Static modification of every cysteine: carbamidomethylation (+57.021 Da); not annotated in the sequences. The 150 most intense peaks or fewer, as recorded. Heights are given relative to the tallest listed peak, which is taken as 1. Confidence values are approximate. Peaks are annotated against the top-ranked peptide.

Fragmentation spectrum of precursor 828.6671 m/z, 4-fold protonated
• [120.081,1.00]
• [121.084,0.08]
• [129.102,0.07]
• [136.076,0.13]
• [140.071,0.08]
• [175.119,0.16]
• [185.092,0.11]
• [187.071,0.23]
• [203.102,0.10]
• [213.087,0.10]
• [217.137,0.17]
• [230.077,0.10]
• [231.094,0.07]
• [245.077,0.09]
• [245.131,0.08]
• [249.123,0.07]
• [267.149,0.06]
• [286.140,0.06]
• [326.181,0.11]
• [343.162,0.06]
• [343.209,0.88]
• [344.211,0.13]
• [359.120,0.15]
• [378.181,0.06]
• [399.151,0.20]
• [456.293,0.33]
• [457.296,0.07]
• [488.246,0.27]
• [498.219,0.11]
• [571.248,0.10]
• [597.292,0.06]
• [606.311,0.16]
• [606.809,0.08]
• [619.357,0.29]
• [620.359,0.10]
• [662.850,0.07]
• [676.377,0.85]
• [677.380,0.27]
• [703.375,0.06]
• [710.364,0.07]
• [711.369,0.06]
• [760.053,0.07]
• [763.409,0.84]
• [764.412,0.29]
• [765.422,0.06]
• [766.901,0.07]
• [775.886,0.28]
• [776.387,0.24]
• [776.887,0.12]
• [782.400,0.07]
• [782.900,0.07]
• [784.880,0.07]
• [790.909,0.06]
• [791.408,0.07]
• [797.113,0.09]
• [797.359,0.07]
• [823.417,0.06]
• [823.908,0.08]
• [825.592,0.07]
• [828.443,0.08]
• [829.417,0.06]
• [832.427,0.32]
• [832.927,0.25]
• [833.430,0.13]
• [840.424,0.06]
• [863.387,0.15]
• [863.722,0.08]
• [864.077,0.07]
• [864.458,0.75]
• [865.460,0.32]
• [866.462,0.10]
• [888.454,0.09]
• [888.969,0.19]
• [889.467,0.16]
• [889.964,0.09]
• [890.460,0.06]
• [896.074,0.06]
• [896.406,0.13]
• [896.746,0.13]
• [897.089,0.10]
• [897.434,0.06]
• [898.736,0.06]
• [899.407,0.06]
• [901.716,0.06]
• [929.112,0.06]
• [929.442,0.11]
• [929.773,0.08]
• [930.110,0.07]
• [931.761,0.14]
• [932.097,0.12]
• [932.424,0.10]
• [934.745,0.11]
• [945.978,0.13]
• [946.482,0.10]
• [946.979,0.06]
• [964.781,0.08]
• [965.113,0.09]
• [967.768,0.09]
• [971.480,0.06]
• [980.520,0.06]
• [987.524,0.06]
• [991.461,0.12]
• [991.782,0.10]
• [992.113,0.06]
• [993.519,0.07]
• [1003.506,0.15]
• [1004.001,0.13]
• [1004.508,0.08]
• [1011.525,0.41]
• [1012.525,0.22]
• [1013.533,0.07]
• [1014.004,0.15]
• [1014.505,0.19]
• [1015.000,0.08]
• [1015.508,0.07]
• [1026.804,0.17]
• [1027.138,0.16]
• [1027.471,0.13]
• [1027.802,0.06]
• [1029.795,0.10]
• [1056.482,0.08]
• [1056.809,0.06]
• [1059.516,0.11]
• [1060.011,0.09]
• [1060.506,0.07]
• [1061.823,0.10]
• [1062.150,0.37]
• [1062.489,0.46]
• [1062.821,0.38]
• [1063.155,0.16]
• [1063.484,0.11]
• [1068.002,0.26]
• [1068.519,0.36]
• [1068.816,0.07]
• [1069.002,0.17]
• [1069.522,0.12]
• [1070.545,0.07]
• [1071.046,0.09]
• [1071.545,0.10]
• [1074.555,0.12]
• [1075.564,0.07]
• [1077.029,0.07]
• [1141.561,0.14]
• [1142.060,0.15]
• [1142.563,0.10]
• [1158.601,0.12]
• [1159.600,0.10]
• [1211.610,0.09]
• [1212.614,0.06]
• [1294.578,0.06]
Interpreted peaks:
y1 +R	175.119
y3 +PA	343.209
y4 +I	456.293
y5 +Y	619.357
y6 +G	676.377
y7 +S	763.409
y8 +T	864.458
y9 +F	1011.525
y10 +F	1158.601
b2 +ML	245.131
y3-NH3	326.181
y9-H2O	993.519
y10-NH3	1141.561
b5-H2O	571.248
b14-H2O++	775.886
b15-H2O++	832.427
b16-H2O++	888.969
b18-H2O++	1003.506
b19-NH3++	1068.519
a2	217.137
prec-H2O++++	823.908
internal DP-CO	185.092
internal DP	213.087
internal ND	230.077
internal DE	245.077
internal FT	249.123
internal LND	343.162
internal NDE	359.120
imm. F	120.081
imm. Y	136.076
imm. F isotope	121.084
y3 isotope	344.211
y4 isotope	457.296
y5 isotope	620.359
y6 isotope	677.380
y7 isotope	764.412
y7 2nd isotope	765.422
b14-H2O++ isotope	776.387
b14-H2O++ 2nd isotope	776.887
b15-H2O++ isotope	832.927
b15-H2O++ 2nd isotope	833.430
y8 isotope	865.460
y8 2nd isotope	866.462
b16-H2O++ isotope	889.467
b16-H2O++ 2nd isotope	889.964
b16-H2O++ 3rd isotope	890.460
b18-H2O++ isotope	1004.001
b18-H2O++ 2nd isotope	1004.508
y9 isotope	1012.525
y9 2nd isotope	1013.533
y10-NH3 isotope	1142.563
y10 isotope	1159.600
Assignment: MLQTDPTARPTINELLNDEFFTSGYIPAR picked at isotope +1 - probable, 90%
Modifications: none
Formula: C147H228N38O47S
Explained intensity: 53%
Taxon: Homo sapiens

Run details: Material from Homo sapiens was analysed. Protein cleavage by trypsin. Tandem mass spectra were obtained by HCD.